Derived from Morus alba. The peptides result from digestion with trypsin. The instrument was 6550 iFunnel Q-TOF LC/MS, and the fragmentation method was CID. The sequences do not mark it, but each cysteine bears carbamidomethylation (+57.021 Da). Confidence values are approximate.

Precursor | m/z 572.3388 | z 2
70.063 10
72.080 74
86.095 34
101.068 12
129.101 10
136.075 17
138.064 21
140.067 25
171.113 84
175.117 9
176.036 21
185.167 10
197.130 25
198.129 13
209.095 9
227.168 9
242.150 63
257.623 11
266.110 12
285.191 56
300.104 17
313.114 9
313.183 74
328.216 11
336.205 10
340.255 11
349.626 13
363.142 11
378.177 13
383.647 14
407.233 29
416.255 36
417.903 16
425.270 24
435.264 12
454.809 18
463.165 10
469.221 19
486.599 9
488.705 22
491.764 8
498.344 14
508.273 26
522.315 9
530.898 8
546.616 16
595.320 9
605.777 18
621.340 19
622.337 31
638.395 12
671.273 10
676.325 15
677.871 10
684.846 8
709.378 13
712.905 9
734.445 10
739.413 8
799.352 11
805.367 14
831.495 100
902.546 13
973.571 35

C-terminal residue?
K, lysine.

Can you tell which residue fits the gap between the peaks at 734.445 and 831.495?
Taking the difference yields 97.050, in agreement with proline (P), residue mass 97.053.

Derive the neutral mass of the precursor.
The calculation (m/z − 1.00728) × 2 returns 1142.663 Da.

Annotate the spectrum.
y3 at 407.233; y4 at 508.273; y6 at 734.445; y7 at 831.495; y7++ at 416.255; y8 at 902.546; y9 at 973.571; b2 at 171.113; b3 at 242.150; b4 at 313.183; y1-H2O at 129.101; a4 at 285.191; imm. P at 70.063; imm. V at 72.080; imm. L/I at 86.095; imm. Y at 136.075

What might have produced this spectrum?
{"VAAAPLLTPYK": "confident, 98%"}

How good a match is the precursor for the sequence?
Theoretical m/z 572.3422; mass error -6.0 ppm.

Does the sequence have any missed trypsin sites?
Count: 0.

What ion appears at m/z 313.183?
The peak at m/z 313.183 comes from b4, that is, the first 4 residues (VAAA), charge 1+.